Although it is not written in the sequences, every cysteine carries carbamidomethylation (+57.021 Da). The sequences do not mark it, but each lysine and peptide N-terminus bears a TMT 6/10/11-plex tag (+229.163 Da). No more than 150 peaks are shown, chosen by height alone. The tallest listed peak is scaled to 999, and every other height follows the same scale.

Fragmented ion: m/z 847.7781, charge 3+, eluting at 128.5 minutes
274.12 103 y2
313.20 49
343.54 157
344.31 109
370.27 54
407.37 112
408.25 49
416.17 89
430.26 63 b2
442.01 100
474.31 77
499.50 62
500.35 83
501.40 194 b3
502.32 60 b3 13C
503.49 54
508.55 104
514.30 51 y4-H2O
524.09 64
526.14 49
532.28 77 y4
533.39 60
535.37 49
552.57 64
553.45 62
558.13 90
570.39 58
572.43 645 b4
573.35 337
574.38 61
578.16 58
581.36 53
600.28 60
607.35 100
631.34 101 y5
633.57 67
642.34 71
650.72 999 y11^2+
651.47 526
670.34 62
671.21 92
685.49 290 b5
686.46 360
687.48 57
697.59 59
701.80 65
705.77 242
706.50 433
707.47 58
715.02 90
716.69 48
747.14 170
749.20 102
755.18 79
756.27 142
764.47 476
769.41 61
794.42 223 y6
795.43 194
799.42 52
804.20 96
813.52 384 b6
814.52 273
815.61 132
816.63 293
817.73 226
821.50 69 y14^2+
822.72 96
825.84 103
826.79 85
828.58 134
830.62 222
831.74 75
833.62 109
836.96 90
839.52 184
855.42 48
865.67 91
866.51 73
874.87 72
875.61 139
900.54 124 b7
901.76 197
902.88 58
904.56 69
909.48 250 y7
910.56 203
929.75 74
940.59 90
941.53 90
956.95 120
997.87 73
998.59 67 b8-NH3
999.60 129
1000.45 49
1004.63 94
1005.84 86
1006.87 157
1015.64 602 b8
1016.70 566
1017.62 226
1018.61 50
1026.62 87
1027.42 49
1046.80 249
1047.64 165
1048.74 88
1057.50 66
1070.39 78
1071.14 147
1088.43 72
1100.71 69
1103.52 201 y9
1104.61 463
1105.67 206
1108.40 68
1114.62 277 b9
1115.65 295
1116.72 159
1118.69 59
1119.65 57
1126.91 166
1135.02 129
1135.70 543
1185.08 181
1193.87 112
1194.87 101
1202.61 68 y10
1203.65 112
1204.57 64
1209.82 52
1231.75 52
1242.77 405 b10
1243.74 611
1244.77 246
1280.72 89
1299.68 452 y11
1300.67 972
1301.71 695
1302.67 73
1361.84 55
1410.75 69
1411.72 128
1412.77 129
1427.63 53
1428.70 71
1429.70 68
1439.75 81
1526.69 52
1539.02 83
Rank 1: SLAALQSDVQPVGHDYVEEVR
Estimated confidence: secure, 99%
Mods: only the fixed ones | Chemical formula: C108[13C]4H178N29[15N]O37 | Share of listed intensity explained: 24% | Taxon: Homo sapiens | Termini: one end was not made by the enzyme | Order not fixed by the main ion series: S1-L2, G13-H14, V20-R21

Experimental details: Material from Homo sapiens was analysed. Experimental condition: run type: fraction series; strain: Jurkat; material: cells; health: T-cell acute lymphoblastic leukemia cell line; time: 4 hours; tmt channels: vehicle (DMSO) x3, ALV1 1 µM, ALV2 1 µM; fraction: 19. The digest was prepared with trypsin. Mass spectrometer Orbitrap Fusion Lumos, fragmentation CID. Low-resolution MS/MS; allow 0.5 m/z on fragment masses.